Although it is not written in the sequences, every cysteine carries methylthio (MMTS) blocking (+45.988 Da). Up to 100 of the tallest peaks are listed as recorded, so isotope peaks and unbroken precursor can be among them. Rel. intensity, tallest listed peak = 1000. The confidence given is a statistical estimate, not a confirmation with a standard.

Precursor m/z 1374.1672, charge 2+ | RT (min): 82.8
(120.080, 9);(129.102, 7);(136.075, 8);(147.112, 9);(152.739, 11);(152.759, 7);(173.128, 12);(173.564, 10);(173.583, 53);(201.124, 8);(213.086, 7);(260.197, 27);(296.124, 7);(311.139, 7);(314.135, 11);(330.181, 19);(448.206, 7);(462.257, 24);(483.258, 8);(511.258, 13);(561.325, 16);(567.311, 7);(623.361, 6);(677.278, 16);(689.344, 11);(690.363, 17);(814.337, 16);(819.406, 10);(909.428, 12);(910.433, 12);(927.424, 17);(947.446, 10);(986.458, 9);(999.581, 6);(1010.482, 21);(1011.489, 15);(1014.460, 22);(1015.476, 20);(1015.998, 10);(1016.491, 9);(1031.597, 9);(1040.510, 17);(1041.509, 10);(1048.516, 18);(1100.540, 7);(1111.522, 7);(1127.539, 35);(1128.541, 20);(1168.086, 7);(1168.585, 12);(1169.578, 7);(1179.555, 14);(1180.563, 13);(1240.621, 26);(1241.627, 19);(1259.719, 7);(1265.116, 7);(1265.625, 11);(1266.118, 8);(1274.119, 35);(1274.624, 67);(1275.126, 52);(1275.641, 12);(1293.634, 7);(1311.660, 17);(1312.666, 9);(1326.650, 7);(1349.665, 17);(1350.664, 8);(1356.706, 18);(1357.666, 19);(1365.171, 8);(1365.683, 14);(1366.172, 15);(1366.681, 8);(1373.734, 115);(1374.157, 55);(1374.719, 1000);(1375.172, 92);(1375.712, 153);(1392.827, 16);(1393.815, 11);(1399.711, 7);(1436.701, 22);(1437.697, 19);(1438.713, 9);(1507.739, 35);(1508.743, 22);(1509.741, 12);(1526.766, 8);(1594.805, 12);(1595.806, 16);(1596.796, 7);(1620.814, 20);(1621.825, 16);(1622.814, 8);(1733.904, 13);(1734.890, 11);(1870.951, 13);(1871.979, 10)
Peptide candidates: {"SIPDTYAEHLIASGLMTQEEVSDIK": "90%"}
Mods: none; Molecular formula: C119H191N29O43S; Calculated mass: 2746.3371 Da; Mass error: -6.3 ppm; Taxon: Mus musculus; Neutral mass: 2746.320 Da; Stretches of unproven order: S1-I2, P3-D4, T5-E8, G14-L15, T17-Q18, S22-D23
What each peak is:
* 129.102 = y1-18
* 136.075 = immonium Y
* 147.112 = y1
* 173.128 = a2
* 201.124 = b2
* 213.086 = internal PD
* 260.197 = y2
* 296.124 = internal PDT-18
* 314.135 = internal PDT
* 462.257 = y4
* 561.325 = y5
* 677.278 = internal PDTYAE
* 690.363 = y6
* 819.406 = y7
* 986.458 = a9
* 1014.460 = b9
* 1048.516 = y9
* 1127.539 = b10
* 1128.541 = b10 isotope
* 1168.086 = y21(2+)
* 1168.585 = y21(2+) isotope
* 1179.555 = y10
* 1180.563 = y10 isotope
* 1240.621 = b11
* 1241.627 = b11 isotope
* 1265.116 = y23-18(2+)
* 1265.625 = y23-18(2+) isotope
* 1266.118 = y23-18(2+) 2nd isotope
* 1274.119 = y23(2+)
* 1274.624 = y11-18
* 1293.634 = b12-18
* 1311.660 = b12
* 1312.666 = b12 isotope
* 1349.665 = y12
* 1350.664 = y12 isotope
* 1365.171 = prec-18(2+)
* 1365.683 = prec-18(2+) isotope
* 1436.701 = y13
* 1437.697 = y13 isotope
* 1507.739 = y14
* 1508.743 = y14 isotope
* 1509.741 = y14 2nd isotope
* 1620.814 = y15
* 1621.825 = y15 isotope
* 1733.904 = y16
* 1870.951 = y17

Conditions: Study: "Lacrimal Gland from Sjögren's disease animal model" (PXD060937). organism=Mus musculus. Sample conditions: material: lacrimal gland; strain: BALB/c; health: healthy control; time: 38 weeks of age; extract: urea lysate, S-Trap tryptic digest. Digestion protease: trypsin. Instrument: Orbitrap Fusion ETD, HCD.